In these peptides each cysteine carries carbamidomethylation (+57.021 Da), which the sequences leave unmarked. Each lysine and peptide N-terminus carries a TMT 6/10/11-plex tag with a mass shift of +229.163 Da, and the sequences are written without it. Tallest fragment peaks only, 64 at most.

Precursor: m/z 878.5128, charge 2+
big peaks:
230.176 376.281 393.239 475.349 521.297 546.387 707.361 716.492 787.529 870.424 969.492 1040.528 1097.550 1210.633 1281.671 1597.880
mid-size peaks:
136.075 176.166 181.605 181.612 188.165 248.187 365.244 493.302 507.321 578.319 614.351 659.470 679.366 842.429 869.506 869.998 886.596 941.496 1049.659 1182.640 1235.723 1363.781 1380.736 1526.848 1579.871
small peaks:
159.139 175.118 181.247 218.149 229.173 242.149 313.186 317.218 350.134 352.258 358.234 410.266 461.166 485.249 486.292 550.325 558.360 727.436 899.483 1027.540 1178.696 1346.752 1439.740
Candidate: YQGEYVAGLAVK - secure
Modifications: only the fixed ones
Formula: C76[13C]8H132N16[15N]2O22
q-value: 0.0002
Precursor neutral mass: 1755.011 Da
Order not fixed by the main ion series: none
Marked peaks: 376.281 = y1 +K; 475.349 = y2 +V; 546.387 = y3 +A; 659.470 = y4 +L; 716.492 = y5 +G; 787.529 = y6 +A; 886.596 = y7 +V; 1049.659 = y8 +Y; 1178.696 = y9 +E; 1235.723 = y10 +G; 1363.781 = y11 +Q; 393.239 = b1 +Y; 521.297 = b2 +Q; 578.319 = b3 +G; 707.361 = b4 +E; 870.424 = b5 +Y; 969.492 = b6 +V; 1040.528 = b7 +A; 1097.550 = b8 +G; 1210.633 = b9 +L; 1281.671 = b10 +A; 1380.736 = b11 +V; 1346.752 = y11-NH3; 365.244 = a1; 493.302 = a2; 550.325 = a3; 679.366 = a4; 842.429 = a5; 941.496 = a6; 1182.640 = a9; 869.506 = precursor-H2O 2+; 869.998 = precursor-NH3 2+; 242.149 = internal AGL; 313.186 = internal AGLA; 350.134 = internal GEY; 136.075 = imm Y

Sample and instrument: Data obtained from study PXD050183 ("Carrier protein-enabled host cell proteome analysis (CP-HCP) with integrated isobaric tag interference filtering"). The sample was taken from Escherichia coli. Digestion enzyme: trypsin. The instrument was Orbitrap Fusion, and the fragmentation method was HCD.